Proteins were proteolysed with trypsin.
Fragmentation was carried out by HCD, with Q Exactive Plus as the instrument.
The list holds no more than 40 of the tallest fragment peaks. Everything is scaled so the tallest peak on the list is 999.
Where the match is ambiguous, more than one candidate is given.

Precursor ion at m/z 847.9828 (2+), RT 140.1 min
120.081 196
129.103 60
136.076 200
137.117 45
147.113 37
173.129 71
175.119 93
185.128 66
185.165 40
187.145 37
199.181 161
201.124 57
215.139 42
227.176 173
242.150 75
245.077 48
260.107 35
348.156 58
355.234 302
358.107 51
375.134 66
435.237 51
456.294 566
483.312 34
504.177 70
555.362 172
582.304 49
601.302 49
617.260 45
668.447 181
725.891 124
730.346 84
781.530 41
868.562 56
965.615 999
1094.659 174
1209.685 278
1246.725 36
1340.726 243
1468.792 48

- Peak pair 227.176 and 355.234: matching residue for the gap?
  The gap is 128.058, which matches glutamine (Q), residue mass 128.059.

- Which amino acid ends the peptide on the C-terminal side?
  Arginine, R.

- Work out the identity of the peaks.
  y1+: 175.119
y4+: 456.294
y5+: 555.362
y6+: 668.447
y7+: 781.530
y8+: 868.562
y9+: 965.615
y9++: 483.312
y10+: 1094.659
y11+: 1209.685
y12+: 1340.726
y13+: 1468.792
b2+: 227.176
b3+: 355.234
b5+: 601.302
b6+: 730.346
y13-H2O++: 725.891
a2+: 199.181
int(SI-CO): 173.129
int(AL): 185.128
int(SI): 201.124
int(LQ): 242.150
int(DE): 245.077
int(QM): 260.107
int(QMD): 375.134
int(QMDE): 504.177

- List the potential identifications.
  LLQMDEPSIIVPALR (0.99)

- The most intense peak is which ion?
  mz=965.615; ion=y9+; description=the last 9 residues (PSIIVPALR), charge 1+

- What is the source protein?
  Importin subunit alpha (Pen, P52295), residues 290 to 304.

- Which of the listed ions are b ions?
  b2, b3, b5 and b6.